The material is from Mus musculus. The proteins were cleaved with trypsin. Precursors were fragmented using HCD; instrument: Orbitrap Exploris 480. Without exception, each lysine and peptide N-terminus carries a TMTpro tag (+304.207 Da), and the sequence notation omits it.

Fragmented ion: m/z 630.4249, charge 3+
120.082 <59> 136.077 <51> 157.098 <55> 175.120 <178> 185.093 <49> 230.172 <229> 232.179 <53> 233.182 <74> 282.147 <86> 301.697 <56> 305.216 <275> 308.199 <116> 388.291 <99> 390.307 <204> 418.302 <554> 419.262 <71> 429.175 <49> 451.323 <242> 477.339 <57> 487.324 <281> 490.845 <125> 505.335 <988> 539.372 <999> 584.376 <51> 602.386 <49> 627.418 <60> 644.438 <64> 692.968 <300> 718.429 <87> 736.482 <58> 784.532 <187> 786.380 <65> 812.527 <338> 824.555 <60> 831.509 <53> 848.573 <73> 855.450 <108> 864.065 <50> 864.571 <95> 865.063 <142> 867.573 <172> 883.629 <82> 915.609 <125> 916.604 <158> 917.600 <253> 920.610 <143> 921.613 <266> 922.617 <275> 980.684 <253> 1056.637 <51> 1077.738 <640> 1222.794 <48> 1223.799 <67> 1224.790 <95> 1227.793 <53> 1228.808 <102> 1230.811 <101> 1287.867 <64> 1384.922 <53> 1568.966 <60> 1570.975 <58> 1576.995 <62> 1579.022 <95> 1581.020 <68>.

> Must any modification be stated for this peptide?
No.

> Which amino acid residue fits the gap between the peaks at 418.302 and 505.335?
The distance between the peaks is 87.033, which fits the residue mass of serine (S), 87.032.

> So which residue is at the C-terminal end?
Residue: lysine (K).

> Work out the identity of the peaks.
451.323 (y1 +K), 883.629 (y2 +K), 980.684 (y3 +P), 490.845 (y3++), 1077.738 (y4 +P), 539.372 (y4++), 1287.867 (y6 +PL), 644.438 (y6++), 1384.922 (y7 +P), 692.968 (y7++), 736.482 (y8++ +S), 418.302 (b1 +L), 505.335 (b2 +S), 602.386 (b3 +P), 812.527 (b5 +PL), 487.324 (b2-H2O), 584.376 (b3-H2O), 390.307 (a1), 477.339 (a2), 784.532 (a5), 157.098 (int SP-CO), 185.093 (int SP), 282.147 (int SPP), 308.199 (int PPL), 627.418 (int PPK), 305.216 (tag ion)

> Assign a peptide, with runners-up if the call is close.
#1 LSPPLPPKK (prob. 99%)

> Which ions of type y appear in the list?
y1, y2, y3, y4, y6, y7 and y8.

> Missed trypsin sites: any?
It contains 1, located after K8.